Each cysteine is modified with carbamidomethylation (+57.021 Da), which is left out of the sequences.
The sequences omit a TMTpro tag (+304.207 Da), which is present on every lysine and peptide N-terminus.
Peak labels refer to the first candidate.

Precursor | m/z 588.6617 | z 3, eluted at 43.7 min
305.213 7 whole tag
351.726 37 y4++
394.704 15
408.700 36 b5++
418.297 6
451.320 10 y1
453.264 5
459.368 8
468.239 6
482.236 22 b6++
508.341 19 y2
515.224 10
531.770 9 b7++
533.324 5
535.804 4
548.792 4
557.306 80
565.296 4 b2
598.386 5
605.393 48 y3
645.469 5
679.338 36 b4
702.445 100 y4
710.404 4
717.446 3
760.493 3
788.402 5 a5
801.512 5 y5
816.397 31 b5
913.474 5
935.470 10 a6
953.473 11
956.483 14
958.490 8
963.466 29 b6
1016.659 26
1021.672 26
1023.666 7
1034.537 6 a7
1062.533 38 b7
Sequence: MEGGHFVPPGK (confidence 0.99)
Mods: only the fixed ones
Theoretical neutral mass: 1762.9686 Da
Protein match: 182 kDa tankyrase-1-binding protein (TNKS1BP1, Q9C0C2)
Position in protein: 1143-1153
Organism: Homo sapiens
Neutral mass: 1762.963 Da
Order not fixed by the main ion series: M1-E2

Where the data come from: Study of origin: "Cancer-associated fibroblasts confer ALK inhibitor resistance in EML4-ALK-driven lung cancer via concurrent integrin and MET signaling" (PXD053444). The sample was sourced from Homo sapiens. Sample details: run type: fraction series; extract: whole proteome (no phospho-enrichment); tmt channels: vehicle (DMSO) or ALK inhibitor (AL1), monoculture or coculture with fibroblasts, 4 replicates each; fraction: 17. enzyme=trypsin. Data acquired on Q Exactive.